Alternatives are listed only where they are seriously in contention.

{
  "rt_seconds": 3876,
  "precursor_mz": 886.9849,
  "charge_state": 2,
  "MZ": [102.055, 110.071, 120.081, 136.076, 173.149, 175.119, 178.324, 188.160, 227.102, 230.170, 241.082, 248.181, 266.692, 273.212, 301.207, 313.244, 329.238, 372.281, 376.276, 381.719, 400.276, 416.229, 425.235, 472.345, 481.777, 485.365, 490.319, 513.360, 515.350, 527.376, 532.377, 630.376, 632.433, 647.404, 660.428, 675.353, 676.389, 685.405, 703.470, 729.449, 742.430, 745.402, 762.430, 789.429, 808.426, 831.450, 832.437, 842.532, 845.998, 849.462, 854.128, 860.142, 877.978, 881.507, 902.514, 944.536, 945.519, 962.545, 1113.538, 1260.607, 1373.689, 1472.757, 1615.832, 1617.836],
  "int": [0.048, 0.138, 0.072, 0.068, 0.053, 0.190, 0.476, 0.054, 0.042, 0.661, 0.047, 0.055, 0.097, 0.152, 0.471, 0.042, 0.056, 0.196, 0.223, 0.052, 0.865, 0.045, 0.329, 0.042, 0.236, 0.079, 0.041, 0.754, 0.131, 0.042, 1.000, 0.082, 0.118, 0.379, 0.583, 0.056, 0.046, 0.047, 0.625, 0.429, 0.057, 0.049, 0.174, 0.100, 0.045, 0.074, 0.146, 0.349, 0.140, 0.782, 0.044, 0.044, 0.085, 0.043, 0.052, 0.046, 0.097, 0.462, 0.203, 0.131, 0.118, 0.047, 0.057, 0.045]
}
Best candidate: [+229.1629]-AVLFC[+47.9847]LSDDK[+229.1629]R, probable
Modifications: a TMT 6/10/11-plex tag on the N-terminus, trioxidation on C5 and a TMT 6/10/11-plex tag on K10
Chemical formula: C71[13C]8H131N17[15N]2O24S
Calculated monoisotopic mass: 1771.9544 Da
From protein: Cofilin-2 (Cfl2, P45591)
Residues: 35-45
Organism: Mus musculus
Measured neutral mass: 1771.955 Da
Residues the ladder does not order: none
Peak annotations:
175.12  y1
532.38  y2
647.40  y3
762.43  y4
849.46  y5
425.24  y5++
962.55  y6
481.78  y6++
1113.54  y7
1260.61  y8
1373.69  y9
1472.76  y10
301.21  b1
400.28  b2
513.36  b3
660.43  b4
515.35  y2-NH3
630.38  y3-NH3
745.40  y4-NH3
831.45  y5-H2O
832.44  y5-NH3
416.23  y5-H2O++
944.54  y6-H2O
945.52  y6-NH3
273.21  a1
372.28  a2
485.37  a3
632.43  a4
877.98  precursor-H2O++
675.35  int SDDK[+229.1629]
120.08  F immonium
230.17  whole tag

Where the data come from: The biological material was derived from Mus musculus. Sample details: strain: C57BL/6J; material: quadriceps muscle; extract: TiO2 phosphopeptide enrichment (acetyl-lysine flow-through); sex: male; mixed groups: young, aged, aged + Corylin, pooled reference. The protein sample was treated with trypsin for digestion. Acquired on Orbitrap Fusion Lumos.